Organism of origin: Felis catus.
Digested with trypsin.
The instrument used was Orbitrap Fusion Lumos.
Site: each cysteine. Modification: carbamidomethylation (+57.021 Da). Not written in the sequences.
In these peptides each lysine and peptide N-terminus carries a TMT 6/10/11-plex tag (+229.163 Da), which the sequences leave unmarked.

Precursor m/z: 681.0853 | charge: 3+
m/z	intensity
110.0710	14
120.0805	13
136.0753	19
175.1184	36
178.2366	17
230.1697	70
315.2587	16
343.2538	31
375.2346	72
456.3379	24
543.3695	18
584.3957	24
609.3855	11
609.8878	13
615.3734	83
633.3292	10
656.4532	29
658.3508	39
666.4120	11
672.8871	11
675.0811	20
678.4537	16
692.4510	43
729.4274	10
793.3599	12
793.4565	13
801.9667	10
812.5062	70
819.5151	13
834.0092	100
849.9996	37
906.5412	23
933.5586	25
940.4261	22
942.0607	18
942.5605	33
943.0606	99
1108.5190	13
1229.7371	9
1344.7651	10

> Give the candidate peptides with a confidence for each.
1) LLQLDLTKPADISR | 0.99

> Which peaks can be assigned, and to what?
175.1184 (y1) | 230.1697 (tag ion) | 315.2587 (a1) | 343.2538 (b1) | 375.2346 (y3) | 456.3379 (b2) | 584.3957 (b3) | 615.3734 (y9 2+) | 658.3508 (y6) | 672.8871 (y10 2+) | 675.0811 (prec-H2O 3+) | 692.4510 (b8 2+) | 729.4274 (y11 2+) | 793.4565 (y12 2+) | 812.5062 (b5) | 834.0092 (b11 2+) | 849.9996 (y13 2+) | 1229.7371 (y9) | 1344.7651 (y10)

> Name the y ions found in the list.
y1, y3, y6, y9, y10, y11, y12 and y13.

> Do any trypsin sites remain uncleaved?
Zero.

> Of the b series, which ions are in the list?
b1, b2, b3, b5, b8 and b11.

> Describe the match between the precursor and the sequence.
The m/z should be 681.0856 in theory, so the error is -0.4 ppm.